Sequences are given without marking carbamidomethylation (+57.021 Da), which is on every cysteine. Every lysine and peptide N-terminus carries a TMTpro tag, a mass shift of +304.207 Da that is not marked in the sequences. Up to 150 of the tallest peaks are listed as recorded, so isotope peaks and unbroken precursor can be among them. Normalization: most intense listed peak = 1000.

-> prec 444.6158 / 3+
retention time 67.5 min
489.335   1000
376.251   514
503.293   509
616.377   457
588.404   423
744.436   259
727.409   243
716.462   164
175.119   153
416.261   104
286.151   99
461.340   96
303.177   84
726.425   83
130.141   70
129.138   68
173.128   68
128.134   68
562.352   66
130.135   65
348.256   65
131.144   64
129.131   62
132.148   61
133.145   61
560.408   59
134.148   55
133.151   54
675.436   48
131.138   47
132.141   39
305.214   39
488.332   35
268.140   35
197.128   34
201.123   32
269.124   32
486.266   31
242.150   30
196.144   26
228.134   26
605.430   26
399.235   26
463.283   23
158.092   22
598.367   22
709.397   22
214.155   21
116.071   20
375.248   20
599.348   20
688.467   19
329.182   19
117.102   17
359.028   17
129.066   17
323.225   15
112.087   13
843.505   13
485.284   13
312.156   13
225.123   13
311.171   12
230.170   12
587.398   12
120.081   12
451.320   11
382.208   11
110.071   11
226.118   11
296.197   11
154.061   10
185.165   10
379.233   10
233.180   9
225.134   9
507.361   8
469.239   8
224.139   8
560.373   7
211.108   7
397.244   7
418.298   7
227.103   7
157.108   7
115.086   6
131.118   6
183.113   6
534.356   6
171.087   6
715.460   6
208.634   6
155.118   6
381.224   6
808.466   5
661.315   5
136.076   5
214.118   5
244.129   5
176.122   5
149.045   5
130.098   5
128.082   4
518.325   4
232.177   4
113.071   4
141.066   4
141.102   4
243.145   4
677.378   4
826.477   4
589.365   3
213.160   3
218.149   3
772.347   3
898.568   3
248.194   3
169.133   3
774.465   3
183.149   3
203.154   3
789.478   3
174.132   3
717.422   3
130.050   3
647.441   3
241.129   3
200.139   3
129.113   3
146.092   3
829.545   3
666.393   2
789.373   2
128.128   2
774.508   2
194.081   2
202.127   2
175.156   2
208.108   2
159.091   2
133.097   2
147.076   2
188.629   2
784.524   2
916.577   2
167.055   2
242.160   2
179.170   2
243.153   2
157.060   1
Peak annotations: 175.119 is y1 +R; 303.177 is y2 +Q; 416.261 is y3 +L; 208.634 is y3^2; 503.293 is y4 +S; 616.377 is y5 +L; 744.436 is y6 +Q; 843.505 is y7 +V; 376.251 is b1 +A; 489.335 is b2 +L; 588.404 is b3 +V; 716.462 is b4 +Q; 829.545 is b5 +L; 916.577 is b6 +S; 157.108 is y1-18; 158.092 is y1-17; 286.151 is y2-17; 399.235 is y3-17; 485.284 is y4-18; 486.266 is y4-17; 243.145 is y4-18^2; 598.367 is y5-18; 599.348 is y5-17; 726.425 is y6-18; 727.409 is y6-17; 826.477 is y7-17; 898.568 is b6-18; 348.256 is a1; 461.340 is a2; 560.408 is a3; 688.467 is a4; 173.128 is LS-28 internal; 183.113 is LS-18 internal; 185.165 is LV-28 internal; 200.139 is VQ-28 internal; 201.123 is LS internal; 213.160 is LV internal; 214.155 is QL-28 internal; 228.134 is VQ internal; 242.150 is QL internal; 311.171 is QLS-18 internal; 329.182 is QLS internal; 112.087 is immonium R-17; 129.113 is immonium R; 305.214 is intact tag; 128.128 is tag reporter; 128.134 is tag reporter; 129.131 is tag reporter; 129.138 is tag reporter; 130.135 is tag reporter; 130.141 is tag reporter; 131.138 is tag reporter; 131.144 is tag reporter; 132.141 is tag reporter; 132.148 is tag reporter; 133.145 is tag reporter; 133.151 is tag reporter; 134.148 is tag reporter; 174.132 is LS-28 internal+i; 176.122 is y1+i; 202.127 is LS internal+i; 243.153 is QL internal+i
Interpretation: ALVQLSLQR
Confidence in the match: 99%
Lower-ranked matches: none close
Monoisotopic mass: 1330.8257 Da
Precursor error: -0.1 ppm
Backbone bonds with an ion: 8 of 8
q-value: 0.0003
Order not fixed by the main ion series: none

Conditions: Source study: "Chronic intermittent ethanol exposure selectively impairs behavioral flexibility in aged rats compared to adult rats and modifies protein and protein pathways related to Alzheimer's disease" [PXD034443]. The sample originates from Rattus norvegicus. Recorded for this sample: material: hippocampus; time: aged (70 weeks old at start); tmt mix: ethanol gavage and water gavage rats; fraction: 18. Protease for the digest: trypsin. Acquisition instrument: Q Exactive HF.